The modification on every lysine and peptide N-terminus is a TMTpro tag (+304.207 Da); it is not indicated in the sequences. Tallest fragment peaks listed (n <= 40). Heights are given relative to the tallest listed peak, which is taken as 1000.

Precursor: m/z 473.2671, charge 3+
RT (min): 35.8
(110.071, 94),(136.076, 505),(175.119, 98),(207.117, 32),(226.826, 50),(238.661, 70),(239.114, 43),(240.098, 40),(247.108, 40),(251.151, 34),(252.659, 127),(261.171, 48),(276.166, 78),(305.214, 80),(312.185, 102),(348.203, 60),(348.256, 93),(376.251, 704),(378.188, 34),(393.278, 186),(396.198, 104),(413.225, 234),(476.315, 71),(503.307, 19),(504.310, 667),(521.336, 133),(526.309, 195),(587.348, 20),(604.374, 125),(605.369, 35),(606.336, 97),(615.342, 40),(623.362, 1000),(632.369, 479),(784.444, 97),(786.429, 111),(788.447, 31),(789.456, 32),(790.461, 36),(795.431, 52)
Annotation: 175.119 y1; 276.166 y2; 413.225 y3; 207.117 y3++; 526.309 y4; 623.362 y5; 312.185 y5++; 786.429 y6; 376.251 b1; 504.310 b2; 632.369 b3; 795.431 b4; 396.198 y3-NH3; 606.336 y5-NH3; 615.342 b3-NH3; 348.256 a1; 476.315 a2; 604.374 a3; 239.114 internal HT; 251.151 internal LH; 348.203 internal PLH; 110.071 Imm-H; 136.076 Imm-Y; 305.214 tag ion
Top candidate: AQQYPLHTR (near certain)
Error: -0.3 ppm
Matched intensity: 84%

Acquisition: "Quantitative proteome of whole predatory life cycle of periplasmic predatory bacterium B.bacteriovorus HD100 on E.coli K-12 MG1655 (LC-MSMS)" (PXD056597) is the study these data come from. Species of origin: Bdellovibrio bacteriovorus HD100. Experimental condition: strain: HD100 and K-12 MG1655; material: cell pellet; genotype: wild type; medium: Ca/HEPES buffer. Cleavage enzyme: trypsin. The measurements were made on Orbitrap Fusion Lumos.